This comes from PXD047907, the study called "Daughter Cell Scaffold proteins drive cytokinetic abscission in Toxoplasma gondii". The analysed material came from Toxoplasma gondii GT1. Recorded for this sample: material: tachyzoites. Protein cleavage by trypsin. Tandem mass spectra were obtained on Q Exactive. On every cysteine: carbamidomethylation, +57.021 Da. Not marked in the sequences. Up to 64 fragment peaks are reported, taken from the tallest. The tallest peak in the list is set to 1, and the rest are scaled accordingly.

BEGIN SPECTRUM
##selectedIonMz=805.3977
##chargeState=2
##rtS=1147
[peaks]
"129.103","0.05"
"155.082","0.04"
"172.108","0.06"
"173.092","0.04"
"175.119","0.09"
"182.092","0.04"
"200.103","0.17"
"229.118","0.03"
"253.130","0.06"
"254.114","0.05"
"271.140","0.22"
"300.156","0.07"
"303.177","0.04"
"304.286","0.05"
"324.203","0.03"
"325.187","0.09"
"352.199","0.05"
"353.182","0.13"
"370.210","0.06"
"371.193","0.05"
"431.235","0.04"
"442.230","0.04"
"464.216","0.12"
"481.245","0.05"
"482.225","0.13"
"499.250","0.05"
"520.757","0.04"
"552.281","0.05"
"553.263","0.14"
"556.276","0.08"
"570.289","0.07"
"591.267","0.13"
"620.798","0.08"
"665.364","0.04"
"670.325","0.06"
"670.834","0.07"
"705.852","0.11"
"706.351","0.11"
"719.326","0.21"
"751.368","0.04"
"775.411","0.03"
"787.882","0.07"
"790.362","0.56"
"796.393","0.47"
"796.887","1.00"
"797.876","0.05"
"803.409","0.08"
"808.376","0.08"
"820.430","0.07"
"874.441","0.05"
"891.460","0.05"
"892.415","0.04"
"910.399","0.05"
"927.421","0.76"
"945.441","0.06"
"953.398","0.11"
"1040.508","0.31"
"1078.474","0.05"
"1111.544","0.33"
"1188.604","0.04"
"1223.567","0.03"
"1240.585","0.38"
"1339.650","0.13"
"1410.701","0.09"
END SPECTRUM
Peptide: QAAVEALHAQCQQR
ID confidence: 0.99
Mods: only the fixed ones; Calculated mass: 1608.7791 Da; Intensity explained: 87%; Backbone bonds with an ion: 12 of 13; Protein: Putative anonymous antigen-1 (TGGT1_312630, S7W1P0); Position in protein: 2284-2297; Precursor neutral mass: 1608.781 Da; Order taken from the database: Q1-A2
Fragment matches: [(796.89, "prec-NH3++"), (927.42, "y7"), (790.36, "y6"), (796.39, "prec-H2O++"), (1240.59, "y10"), (1111.54, "y9"), (1040.51, "y8"), (271.14, "b3"), (719.33, "y5"), (200.10, "b2"), (553.26, "b6-NH3"), (353.18, "b4-NH3"), (591.27, "y4"), (1339.65, "y11"), (482.23, "b5-NH3"), (464.22, "y7++"), (706.35, "y12++ 13C"), (705.85, "y12++"), (175.12, "y1"), (1410.70, "y12"), (803.41, "b8-NH3"), (556.28, "y9++"), (620.80, "y10++"), (820.43, "b8"), (300.16, "internal AVE"), (570.29, "b6"), (670.33, "y11++"), (370.21, "b4"), (253.13, "b3-H2O"), (172.11, "a2"), (371.19, "internal AAVE"), (891.46, "b9"), (552.28, "b6-H2O"), (481.25, "b5-H2O"), (874.44, "b9-NH3"), (254.11, "b3-NH3"), (352.20, "b4-H2O"), (499.25, "b5"), (910.40, "y7-NH3"), (431.24, "y3"), (182.09, "b2-H2O"), (665.36, "b7-H2O"), (520.76, "y8++"), (303.18, "y2"), (229.12, "internal VE"), (1223.57, "y10-NH3")]